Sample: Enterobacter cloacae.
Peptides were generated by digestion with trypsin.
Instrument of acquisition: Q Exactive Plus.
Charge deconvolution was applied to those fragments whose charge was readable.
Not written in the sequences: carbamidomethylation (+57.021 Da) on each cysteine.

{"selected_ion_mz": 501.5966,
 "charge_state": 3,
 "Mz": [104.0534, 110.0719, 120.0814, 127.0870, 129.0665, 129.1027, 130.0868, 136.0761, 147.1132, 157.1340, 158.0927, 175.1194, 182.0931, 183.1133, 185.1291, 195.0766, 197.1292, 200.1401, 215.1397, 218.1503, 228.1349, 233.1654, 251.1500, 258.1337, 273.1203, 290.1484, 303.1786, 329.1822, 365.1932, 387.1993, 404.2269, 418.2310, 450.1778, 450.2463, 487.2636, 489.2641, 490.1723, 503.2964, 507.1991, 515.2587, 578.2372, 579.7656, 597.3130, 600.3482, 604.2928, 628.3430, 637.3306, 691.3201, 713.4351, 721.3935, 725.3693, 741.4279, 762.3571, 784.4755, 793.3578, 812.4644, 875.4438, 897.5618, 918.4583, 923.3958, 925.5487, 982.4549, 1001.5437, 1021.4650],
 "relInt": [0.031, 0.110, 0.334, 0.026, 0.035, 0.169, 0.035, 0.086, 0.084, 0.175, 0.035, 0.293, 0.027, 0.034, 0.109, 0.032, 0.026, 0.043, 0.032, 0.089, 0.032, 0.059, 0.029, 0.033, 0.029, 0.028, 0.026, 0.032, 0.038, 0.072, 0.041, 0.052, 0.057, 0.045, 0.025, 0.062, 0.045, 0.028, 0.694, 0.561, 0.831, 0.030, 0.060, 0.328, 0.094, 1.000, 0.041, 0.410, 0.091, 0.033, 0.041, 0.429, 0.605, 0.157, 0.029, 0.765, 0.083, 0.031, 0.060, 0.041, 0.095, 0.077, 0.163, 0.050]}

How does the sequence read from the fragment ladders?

Since the precursor at m/z 501.5966 has charge 3+, its neutral mass is 1501.768 Da.

The y series is read from the C-terminus and starts from water plus a proton (19.018):
y1 175.1194: +156.1016 = R
y2 290.1484: +115.0290 = D
y3 450.1778: +160.0294 = C(+57.02)
y4 507.1991: +57.0213 = G
y5 578.2372: +71.0381 = A
y6 691.3201: +113.0829 = L/I
y7 762.3571: +71.0370 = A
y8 875.4438: +113.0867 = L/I
From the end of the y ladder to the whole peptide (MH+): 627.33 = residues left unassigned

From the N-terminus, the b series, with one proton (1.007) as its origin:
b(n) 387.1993: +386.1920 = residues left unassigned
b(n) 515.2587: +128.0594 = Q
b(n) 628.3430: +113.0843 = L/I
b(n) 741.4279: +113.0849 = L/I
b(n) 812.4644: +71.0365 = A
b(n) 925.5487: +113.0843 = L/I

Together the steps give <gap 386.1920>QLLALAGCDR, with each open stretch written as its mass. Leu and Ile weigh the same, so both are written L.

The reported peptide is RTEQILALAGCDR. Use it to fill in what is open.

The gap of 386.1920 is RTE, calculated 386.191.
The peptide's calculated mass is 1501.767 Da.

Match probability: 0.99
Fragment ions:
628.3430	b(5)
578.2372	y(5)
812.4644	b(7)
507.1991	y(4)
762.3571	y(7)
515.2587	b(4)
741.4279	b(6)
691.3201	y(6)
600.3482	a(5)
175.1194	y(1)
157.1340	int LA-CO
185.1291	int LA
925.5487	b(8)
713.4351	a(6)
875.4438	y(8)
387.1993	b(3)
450.1778	y(3)
490.1723	y(4)-NH3
158.0927	y(1)-NH3
129.0665	int AG
258.1337	b(4) 2+
273.1203	y(2)-NH3
290.1484	y(2)
487.2636	a(4)